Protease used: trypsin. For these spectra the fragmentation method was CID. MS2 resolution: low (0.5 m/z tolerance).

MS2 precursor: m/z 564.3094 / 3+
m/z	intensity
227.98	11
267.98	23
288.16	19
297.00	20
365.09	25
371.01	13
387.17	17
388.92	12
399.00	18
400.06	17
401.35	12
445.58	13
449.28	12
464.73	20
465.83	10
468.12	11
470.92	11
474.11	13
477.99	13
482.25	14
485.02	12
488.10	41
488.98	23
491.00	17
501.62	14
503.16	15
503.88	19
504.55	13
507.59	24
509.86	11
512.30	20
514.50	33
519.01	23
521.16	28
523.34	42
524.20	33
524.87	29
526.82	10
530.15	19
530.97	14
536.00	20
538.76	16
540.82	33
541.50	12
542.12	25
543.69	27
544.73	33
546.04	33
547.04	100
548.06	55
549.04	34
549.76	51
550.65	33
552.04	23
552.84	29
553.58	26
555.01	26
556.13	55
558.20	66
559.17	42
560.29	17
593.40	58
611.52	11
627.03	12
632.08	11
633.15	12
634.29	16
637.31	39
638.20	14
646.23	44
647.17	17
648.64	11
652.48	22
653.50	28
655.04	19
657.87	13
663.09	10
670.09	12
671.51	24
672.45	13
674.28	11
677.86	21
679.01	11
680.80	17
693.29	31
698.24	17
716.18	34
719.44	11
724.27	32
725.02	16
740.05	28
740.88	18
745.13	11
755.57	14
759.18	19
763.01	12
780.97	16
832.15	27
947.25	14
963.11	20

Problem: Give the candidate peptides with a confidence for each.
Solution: NEGVAAIFSGVSATVLR (firm)

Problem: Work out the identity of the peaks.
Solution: p-H2O(3+) (558.20), b13-H2O(2+) (593.40), y6 (646.23), b11(2+) (523.34), y4 (488.10), y15(2+) (724.27), b15-H2O(2+) (693.29), b6 (542.12), y2 (288.16), y6 iso1 (647.17), y3 (387.17)

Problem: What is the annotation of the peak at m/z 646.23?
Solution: The annotation at m/z 646.23 is y6, which stands for the last 6 residues (SATVLR), charge 1+.

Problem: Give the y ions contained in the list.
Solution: y2, y3, y4, y6 and y15.

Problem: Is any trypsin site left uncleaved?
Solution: No.